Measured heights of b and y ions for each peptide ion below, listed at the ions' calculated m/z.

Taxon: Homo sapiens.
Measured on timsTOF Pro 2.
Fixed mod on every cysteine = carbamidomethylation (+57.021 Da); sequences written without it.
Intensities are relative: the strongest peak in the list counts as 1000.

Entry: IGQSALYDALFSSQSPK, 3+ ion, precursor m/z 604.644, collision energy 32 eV
390.6980: 809 <y7++>
546.2882: 427 <y5>
570.3246: 259 <b6>
633.3203: 787 <y6>
733.3879: 697 <b7>
780.3887: 1000 <y7>
848.4149: 449 <b8>
893.4727: 629 <y8>
919.4520: 494 <b9>
964.5098: 287 <y9>
1032.5360: 382 <b10>
1179.6045: 540 <b11>

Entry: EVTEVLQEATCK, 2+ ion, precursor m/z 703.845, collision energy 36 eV
307.1435: 486 <y2>
330.1660: 486 <b3>
408.1911: 469 <y3>
459.2086: 771 <b4>
479.2282: 424 <y4>
558.2770: 315 <b5>
608.2708: 646 <y5>
671.3610: 338 <b6>
736.3294: 402 <y6>
799.4196: 267 <b7>
849.4135: 1000 <y7>
928.4622: 187 <b8>
948.4819: 296 <y8>
1077.5245: 225 <y9>
1178.5721: 383 <y10>

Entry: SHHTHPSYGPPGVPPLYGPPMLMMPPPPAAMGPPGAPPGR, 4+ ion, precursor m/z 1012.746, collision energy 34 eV
374.7086: 597 <y8++>
403.2194: 552 <y9++>
426.2459: 404 <y4>
468.7396: 890 <y10++>
497.2831: 331 <y5>
504.2582: 745 <y11++>
600.2637: 34 <b5>
636.8295: 438 <y14++>
651.3573: 866 <y7>
677.8180: 190 <b13++>
685.3559: 369 <y15++>
726.3444: 562 <b14++>
733.8823: 1000 <y16++>
748.4100: 331 <y8>
799.4025: 638 <y17++>
805.4315: 459 <y9>
1038.5079: 448 <b20++>
1160.5702: 404 <b22++>
1175.5990: 245 <y13>
1291.6107: 200 <b24++>
1369.7045: 252 <y15>
1466.7573: 100 <y16>

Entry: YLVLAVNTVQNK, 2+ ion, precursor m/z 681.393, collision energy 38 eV
277.1547: 1000 <b2>
376.2231: 589 <b3>
389.2143: 531 <y3>
488.2827: 426 <y4>
489.3072: 502 <b4>
560.3442: 233 <b5>
703.3734: 811 <y6>
802.4418: 244 <y7>
873.4789: 545 <y8>
874.5033: 294 <b8>
986.5629: 567 <y9>
1085.6313: 462 <y10>

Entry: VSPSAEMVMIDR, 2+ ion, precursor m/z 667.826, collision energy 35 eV
290.1459: 851 <y2>
534.2704: 761 <y4>
633.3389: 346 <y5>
764.3793: 670 <y6>
893.4219: 596 <y7>
964.4590: 266 <y8>
1051.4911: 1000 <y9>
1148.5438: 644 <y10>
1235.5759: 702 <y11>